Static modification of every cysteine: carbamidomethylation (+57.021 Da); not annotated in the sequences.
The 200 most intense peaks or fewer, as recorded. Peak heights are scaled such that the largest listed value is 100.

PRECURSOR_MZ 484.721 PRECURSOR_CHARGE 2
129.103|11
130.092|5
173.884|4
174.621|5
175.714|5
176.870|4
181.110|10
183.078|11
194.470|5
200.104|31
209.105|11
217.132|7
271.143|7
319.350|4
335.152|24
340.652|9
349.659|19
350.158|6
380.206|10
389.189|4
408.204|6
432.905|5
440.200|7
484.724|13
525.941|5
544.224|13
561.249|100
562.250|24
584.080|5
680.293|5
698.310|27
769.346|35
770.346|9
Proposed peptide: AQAHPECR, probability 99%
Calculated mass: 967.4294 Da
Explained intensity: 85%
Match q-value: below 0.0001
Precursor neutral mass: 967.427 Da
Assigned peaks: int AH-CO 181.110; b2-NH3 183.078; b2 200.104; int AH 209.105; b3 271.143; y2 335.152; y5-H2O²⁺ 340.652; y5²⁺ 349.659; y5²⁺ isotope 350.158; a4 380.206; b4 408.204; y7-H2O²⁺ 440.200; precursor²⁺ 484.724; y4-NH3 544.224; y4 561.249; y4 isotope 562.250; y5-H2O 680.293; y5 698.310; y6 769.346; y6 isotope 770.346

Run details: The sample derives from Trichoplusia ni. Sample details: strain: High Five cells; material: purified recombinant human UBR4/KCMF1/CALM1 complex with copurified insect proteins; extract: HisTrap affinity and size-exclusion purification. Protease for the digest: trypsin. Fragmentation was carried out by HCD, with Orbitrap Exploris 480 as the instrument.